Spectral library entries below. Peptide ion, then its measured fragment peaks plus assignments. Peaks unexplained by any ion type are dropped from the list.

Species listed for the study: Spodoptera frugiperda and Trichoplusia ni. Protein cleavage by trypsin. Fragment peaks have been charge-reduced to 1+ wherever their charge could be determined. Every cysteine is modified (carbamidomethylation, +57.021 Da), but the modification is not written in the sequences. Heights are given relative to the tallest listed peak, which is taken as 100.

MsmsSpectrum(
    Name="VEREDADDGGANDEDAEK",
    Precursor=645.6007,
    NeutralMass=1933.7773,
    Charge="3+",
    mz=[129.102, 147.113, 820.330, 930.377, 629.289, 1044.422, 706.288, 347.191, 130.086, 591.262, 258.145, 230.077, 1026.413, 276.155, 803.304, 700.326, 302.098, 891.368, 201.124, 573.252, 987.392],
    RelativeIntensity=[100.00, 28.86, 28.59, 24.23, 22.72, 21.94, 18.63, 18.48, 17.55, 14.84, 11.82, 11.53, 11.07, 10.25, 10.02, 9.45, 8.11, 8.08, 7.53, 6.66, 6.45],
    ann=["y1-H2O", "y1", "y7", "b8", "b5", "b10", "y6", "y3", "y1-NH3", "y5", "y2-H2O", "internal-DGG", "b10-H2O", "y2", "y7-NH3", "b6", "internal-DAD", "y8", "a2", "y5-H2O", "b9"]
)
Conf.: 0.99

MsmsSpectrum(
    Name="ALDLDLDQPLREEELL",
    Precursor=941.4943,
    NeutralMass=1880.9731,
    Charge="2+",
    mz=[300.156, 998.553, 157.134, 185.129, 1241.642, 229.118, 344.146, 1126.611, 754.372, 528.267, 201.123, 1354.724, 1637.793, 1109.588, 245.186, 457.229, 1469.752, 788.419, 215.139, 413.239, 132.102, 211.144, 385.246, 625.335, 183.150, 510.256, 244.093, 1108.604, 641.348, 1223.629, 243.134, 259.092, 1508.750, 726.378, 1697.851],
    RelativeIntensity=[100.00, 66.80, 54.93, 45.43, 37.48, 31.84, 31.52, 31.47, 27.98, 25.39, 23.67, 21.85, 19.12, 14.94, 14.77, 12.21, 12.11, 11.51, 10.89, 10.06, 9.33, 8.64, 8.45, 8.43, 8.33, 6.94, 6.60, 6.59, 6.29, 5.95, 5.65, 5.47, 5.44, 5.43, 5.39],
    ann=["b3", "y8", "a2", "b2", "y10", "internal-LD", "internal-DLD", "y9", "internal-PLREEE", "b5", "internal-LD-CO", "y11", "b14", "y9-NH3", "y2", "internal-LDLD", "y12", "y6", "internal-EL-CO", "b4", "y1", "internal-PL", "a4", "internal-PLREE", "internal-PL-CO", "b5-H2O", "internal-DQ", "y9-H2O", "b6", "y10-H2O", "internal-EL", "internal-EE", "b13", "y12-H2O++", "y14"]
)
Conf.: 0.99

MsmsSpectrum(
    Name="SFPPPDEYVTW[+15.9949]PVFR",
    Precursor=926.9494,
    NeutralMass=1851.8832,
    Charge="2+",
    mz=[1521.736, 1424.682, 1618.787, 821.430, 1212.604, 207.112, 518.309, 1083.564, 920.500, 1327.630, 175.119, 342.129, 120.081, 1503.727, 195.113, 136.076, 720.386, 505.192, 235.106, 310.139, 213.087, 167.118, 407.192, 439.183, 201.123, 602.245, 501.281, 197.128, 185.092, 159.092, 322.187, 604.259, 536.234, 701.311, 173.128],
    RelativeIntensity=[100.00, 38.79, 19.10, 15.12, 11.95, 10.99, 10.36, 10.35, 10.26, 8.39, 7.81, 7.46, 6.94, 6.83, 5.71, 5.68, 5.50, 5.23, 5.12, 4.87, 4.83, 4.82, 4.45, 4.24, 4.06, 3.26, 2.97, 2.32, 2.28, 2.14, 2.03, 1.98, 1.96, 1.77, 1.71],
    ann=["y12", "y11", "y13", "y6", "y9", "a2", "y4", "y8", "y7", "y10", "y1", "internal-PDE", "immonium F", "y12-H2O", "internal-PP", "immonium Y", "y5", "internal-PDEY", "b2", "internal-PPD", "internal-PD", "internal-PP-CO", "internal-PPPD", "internal-PPDE", "internal-VT", "internal-PPDEY", "y4-NH3", "internal-PV", "internal-PD-CO", "immonium W", "y2", "internal-PDEYV", "internal-PPPDE", "internal-PPDEYV", "internal-VT-CO"]
)
Conf.: 0.90

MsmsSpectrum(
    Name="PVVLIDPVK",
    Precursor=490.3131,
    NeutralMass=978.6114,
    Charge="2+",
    mz=[169.133, 343.234, 197.128, 147.113, 129.102, 783.497, 130.086, 296.197, 684.429, 458.261, 571.349, 882.567, 229.154, 409.281, 246.181, 637.392],
    RelativeIntensity=[100.00, 70.26, 64.70, 47.07, 36.96, 32.76, 22.30, 20.48, 16.33, 15.04, 14.22, 8.64, 7.82, 6.81, 6.74, 6.69],
    ann=["a2", "y3", "b2", "y1", "y1-H2O", "y7", "y1-NH3", "b3", "y6", "y4", "y5", "y8", "y2-NH3", "b4", "y2", "b6"]
)
Conf.: 0.90
Also possible: PVVIIDPVK (prob. 0.10)